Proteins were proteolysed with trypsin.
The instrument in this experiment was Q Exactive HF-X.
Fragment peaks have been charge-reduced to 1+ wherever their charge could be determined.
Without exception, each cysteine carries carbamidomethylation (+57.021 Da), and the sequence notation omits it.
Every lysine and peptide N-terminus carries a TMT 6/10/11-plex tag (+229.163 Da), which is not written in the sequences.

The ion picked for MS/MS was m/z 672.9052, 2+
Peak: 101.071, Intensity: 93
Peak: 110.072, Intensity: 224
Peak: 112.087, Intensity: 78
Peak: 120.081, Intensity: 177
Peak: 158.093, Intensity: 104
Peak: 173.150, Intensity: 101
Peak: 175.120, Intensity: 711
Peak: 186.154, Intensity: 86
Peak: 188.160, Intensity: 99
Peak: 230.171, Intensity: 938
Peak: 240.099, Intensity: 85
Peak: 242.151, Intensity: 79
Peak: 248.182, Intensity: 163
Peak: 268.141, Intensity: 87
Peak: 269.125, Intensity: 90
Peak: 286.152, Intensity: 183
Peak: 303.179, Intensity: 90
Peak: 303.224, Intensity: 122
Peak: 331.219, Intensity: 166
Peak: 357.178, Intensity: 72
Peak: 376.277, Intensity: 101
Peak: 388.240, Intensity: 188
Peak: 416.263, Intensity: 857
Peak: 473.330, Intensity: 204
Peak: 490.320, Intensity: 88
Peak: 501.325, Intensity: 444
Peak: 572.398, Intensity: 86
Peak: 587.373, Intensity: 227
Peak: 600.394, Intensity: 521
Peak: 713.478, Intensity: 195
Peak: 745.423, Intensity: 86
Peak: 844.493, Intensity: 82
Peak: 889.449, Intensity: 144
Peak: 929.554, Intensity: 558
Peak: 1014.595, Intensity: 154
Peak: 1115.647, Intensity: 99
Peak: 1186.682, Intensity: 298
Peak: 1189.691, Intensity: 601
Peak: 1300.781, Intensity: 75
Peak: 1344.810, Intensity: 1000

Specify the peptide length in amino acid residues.
Length: 10 residues.

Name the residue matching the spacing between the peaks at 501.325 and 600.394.
The residue matching the gap of 99.069 is valine (V), residue mass 99.068.

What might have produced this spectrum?
TGLVLTDIQR 99%

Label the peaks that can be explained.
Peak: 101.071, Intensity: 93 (immonium Q)
Peak: 110.072, Intensity: 224 (?)
Peak: 112.087, Intensity: 78 (immonium R-17)
Peak: 120.081, Intensity: 177 (?)
Peak: 158.093, Intensity: 104 (y(1)-17)
Peak: 173.150, Intensity: 101 (?)
Peak: 175.120, Intensity: 711 (y(1))
Peak: 186.154, Intensity: 86 (?)
Peak: 188.160, Intensity: 99 (?)
Peak: 230.171, Intensity: 938 (cleaved tag)
Peak: 240.099, Intensity: 85 (?)
Peak: 242.151, Intensity: 79 (IQ internal)
Peak: 248.182, Intensity: 163 (?)
Peak: 268.141, Intensity: 87 (?)
Peak: 269.125, Intensity: 90 (?)
Peak: 286.152, Intensity: 183 (y(2)-17)
Peak: 303.179, Intensity: 90 (y(2))
Peak: 303.224, Intensity: 122 (a(1))
Peak: 331.219, Intensity: 166 (b(1))
Peak: 357.178, Intensity: 72 (DIQ internal)
Peak: 376.277, Intensity: 101 (?)
Peak: 388.240, Intensity: 188 (b(2))
Peak: 416.263, Intensity: 857 (y(3))
Peak: 473.330, Intensity: 204 (a(3))
Peak: 490.320, Intensity: 88 (?)
Peak: 501.325, Intensity: 444 (b(3))
Peak: 572.398, Intensity: 86 (a(4))
Peak: 587.373, Intensity: 227 (?)
Peak: 600.394, Intensity: 521 (b(4))
Peak: 713.478, Intensity: 195 (b(5))
Peak: 745.423, Intensity: 86 (y(6))
Peak: 844.493, Intensity: 82 (y(7))
Peak: 889.449, Intensity: 144 (?)
Peak: 929.554, Intensity: 558 (b(7))
Peak: 1014.595, Intensity: 154 (y(9))
Peak: 1115.647, Intensity: 99 (?)
Peak: 1186.682, Intensity: 298 (?)
Peak: 1189.691, Intensity: 601 (?)
Peak: 1300.781, Intensity: 75 (?)
Peak: 1344.810, Intensity: 1000 (p)

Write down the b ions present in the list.
b1, b2, b3, b4, b5 and b7.

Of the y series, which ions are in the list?
y1, y2, y3, y6, y7 and y9.